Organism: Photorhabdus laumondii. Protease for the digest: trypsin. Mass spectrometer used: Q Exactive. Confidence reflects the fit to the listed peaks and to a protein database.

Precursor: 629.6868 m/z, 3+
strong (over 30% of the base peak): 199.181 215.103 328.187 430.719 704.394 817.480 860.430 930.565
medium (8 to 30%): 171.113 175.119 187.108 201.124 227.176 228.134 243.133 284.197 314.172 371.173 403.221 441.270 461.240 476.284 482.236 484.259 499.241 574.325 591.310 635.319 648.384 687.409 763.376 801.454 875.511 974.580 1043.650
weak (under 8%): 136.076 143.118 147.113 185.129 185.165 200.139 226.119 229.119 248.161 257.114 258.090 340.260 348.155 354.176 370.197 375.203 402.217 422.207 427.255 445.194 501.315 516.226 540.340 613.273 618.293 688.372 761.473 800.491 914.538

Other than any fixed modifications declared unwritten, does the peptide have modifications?
No modification to report.

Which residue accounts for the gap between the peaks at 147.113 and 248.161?
The difference is 101.048, which corresponds to threonine (T), residue mass 101.048.

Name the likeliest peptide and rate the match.
* LIIAEFLNIPQQQMTK (confidence 99%)

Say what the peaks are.
147.113: y1; 199.181: a2; 227.176: b2; 248.161: y2; 314.172: int. IAE; 340.260: b3; 348.155: int. AEF; 354.176: int. PQQ; 375.203: int. FLN; 422.207: y7-NH3(2+); 427.255: int. IIAE; 430.719: y7(2+); 461.240: int. IAEF; 482.236: int. PQQQ; 516.226: int. QQQM; 540.340: b5; 613.273: int. PQQQM; 618.293: y5-NH3; 635.319: y5; 687.409: b6; 763.376: y6; 800.491: b7; 860.430: y7; 914.538: b8
Probably co-isolated: DVIILLDSITR [z=2] - 175.119: y1; 215.103: b2; 328.187: b3; 441.270: b4; 476.284: y4; 591.310: y5; 704.394: y6; 817.480: y7; 930.565: y8; 1043.650: y9